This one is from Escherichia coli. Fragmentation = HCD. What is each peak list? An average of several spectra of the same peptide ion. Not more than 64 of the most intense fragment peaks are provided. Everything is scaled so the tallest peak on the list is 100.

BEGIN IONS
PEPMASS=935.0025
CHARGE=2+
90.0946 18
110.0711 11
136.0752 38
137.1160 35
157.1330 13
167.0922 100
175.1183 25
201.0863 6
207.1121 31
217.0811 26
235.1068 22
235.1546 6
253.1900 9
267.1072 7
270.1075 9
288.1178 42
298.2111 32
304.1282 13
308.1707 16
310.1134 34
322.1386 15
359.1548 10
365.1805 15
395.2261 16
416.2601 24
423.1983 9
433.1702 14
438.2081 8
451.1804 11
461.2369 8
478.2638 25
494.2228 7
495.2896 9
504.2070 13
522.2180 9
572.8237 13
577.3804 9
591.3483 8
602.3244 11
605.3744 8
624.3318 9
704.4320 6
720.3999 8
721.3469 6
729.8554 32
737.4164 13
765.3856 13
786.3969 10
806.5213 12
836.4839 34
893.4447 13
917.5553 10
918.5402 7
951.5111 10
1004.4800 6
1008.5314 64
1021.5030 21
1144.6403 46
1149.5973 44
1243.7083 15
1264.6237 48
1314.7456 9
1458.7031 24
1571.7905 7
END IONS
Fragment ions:
* 175.1183 = y1+
* 416.2601 = y4+
* 602.3244 = y6+
* 765.3856 = y7+
* 893.4447 = y8+
* 1021.5030 = y9+
* 1149.5973 = y10+
* 1264.6237 = y11+
* 1458.7031 = y12+
* 729.8554 = y12++
* 1571.7905 = y13+
* 786.3969 = y13++
* 298.2111 = b3+
* 605.3744 = b5+
* 720.3999 = b6+
* 1004.4800 = y9-NH3+
* 721.3469 = y12-NH3++
* 157.1330 = a2+
* 577.3804 = a5+
* 423.1983 = IH[+57.0215]D internal
* 438.2081 = H[+57.0215]DK internal
* 110.0711 = imm(H)
* 136.0752 = imm(Y)
Assignment: IAIIH[+57.0215]DKQQYGEGLAR (firm)
Modified residues: carbamidomethylation on H5
Explained intensity: 35%
Backbone bonds with an ion: 10 of 15
Taxon: Escherichia coli
Order not fixed by the main ion series: I1-I3, G11-E12, G13-A15